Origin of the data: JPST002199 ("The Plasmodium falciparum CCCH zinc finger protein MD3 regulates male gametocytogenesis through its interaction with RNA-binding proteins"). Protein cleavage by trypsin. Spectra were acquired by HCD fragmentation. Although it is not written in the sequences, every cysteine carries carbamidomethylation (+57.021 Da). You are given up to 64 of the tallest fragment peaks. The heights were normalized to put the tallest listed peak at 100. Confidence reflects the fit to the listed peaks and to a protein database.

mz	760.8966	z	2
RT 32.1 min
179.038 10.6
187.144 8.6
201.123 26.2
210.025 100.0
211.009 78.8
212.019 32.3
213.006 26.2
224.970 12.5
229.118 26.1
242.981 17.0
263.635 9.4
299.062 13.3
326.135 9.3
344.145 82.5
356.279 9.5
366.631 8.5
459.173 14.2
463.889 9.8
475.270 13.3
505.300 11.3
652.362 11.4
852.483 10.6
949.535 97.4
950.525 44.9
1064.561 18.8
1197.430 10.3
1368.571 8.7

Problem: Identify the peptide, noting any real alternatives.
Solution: IDDLDPSIFETKK, near certain, 99%

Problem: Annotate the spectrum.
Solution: 201.123 (a2), 229.118 (b2), 326.135 (b3-H2O), 344.145 (b3), 459.173 (internal DDLD), 475.270 (y8 2+), 505.300 (y4), 652.362 (y5), 852.483 (y7), 949.535 (y8), 1064.561 (y9)